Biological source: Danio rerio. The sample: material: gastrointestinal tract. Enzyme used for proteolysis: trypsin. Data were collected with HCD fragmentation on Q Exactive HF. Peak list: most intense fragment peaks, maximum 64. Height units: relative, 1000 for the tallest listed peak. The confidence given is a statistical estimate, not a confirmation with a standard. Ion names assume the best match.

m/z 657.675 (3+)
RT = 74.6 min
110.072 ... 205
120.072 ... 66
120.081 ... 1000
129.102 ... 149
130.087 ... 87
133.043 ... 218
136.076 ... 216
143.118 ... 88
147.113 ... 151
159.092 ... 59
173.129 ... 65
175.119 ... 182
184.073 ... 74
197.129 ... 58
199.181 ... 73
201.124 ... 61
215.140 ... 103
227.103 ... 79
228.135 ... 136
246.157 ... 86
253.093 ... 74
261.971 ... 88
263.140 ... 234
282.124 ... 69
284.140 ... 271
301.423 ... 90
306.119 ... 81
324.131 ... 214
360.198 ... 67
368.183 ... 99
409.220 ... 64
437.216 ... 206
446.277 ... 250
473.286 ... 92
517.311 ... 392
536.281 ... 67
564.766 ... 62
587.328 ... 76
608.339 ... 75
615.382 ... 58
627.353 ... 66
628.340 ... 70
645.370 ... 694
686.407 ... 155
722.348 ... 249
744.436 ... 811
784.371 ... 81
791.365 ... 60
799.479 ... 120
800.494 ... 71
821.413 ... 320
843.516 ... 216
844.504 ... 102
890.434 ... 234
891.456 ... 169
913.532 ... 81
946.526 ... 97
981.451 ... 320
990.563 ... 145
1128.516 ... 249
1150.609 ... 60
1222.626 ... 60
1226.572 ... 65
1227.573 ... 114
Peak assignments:
| m/z | ion |
|---|---|
| 110.07 | imm H |
| 120.08 | imm F |
| 133.04 | imm C(cam) |
| 143.12 | a2 |
| 173.13 | internal SL-CO |
| 175.12 | y1 |
| 201.12 | internal SL |
| 228.14 | internal VQ |
| 246.16 | y2 |
| 253.09 | internal DH |
| 437.22 | internal HIDA |
| 446.28 | y4 |
| 517.31 | y5 |
| 536.28 | b5 |
| 564.77 | b10^2 |
| 627.35 | y6-H2O |
| 628.34 | y6-NH3 |
| 645.37 | y6 |
| 722.35 | b7 |
| 744.44 | y7 |
| 821.41 | b8 |
| 843.52 | y8 |
| 890.43 | b17-NH3^2 |
| 981.45 | b9 |
| 990.56 | y9 |
| 1128.52 | b10 |
| 1150.61 | y10 |
| 1227.57 | b11 |
Ranking:
#1 GIDHIDAVC(cam)FVVQASLAR, probability 99%
Modifications: carbamidomethylation on C9
Calculated mass: 1970.0044 Da
Explained intensity: 64%
Backbone bonds with an ion: 11 of 17
Termini: one end was not made by the enzyme
Order not shown by the fragments: G1-I5, D6-A7, S15-L16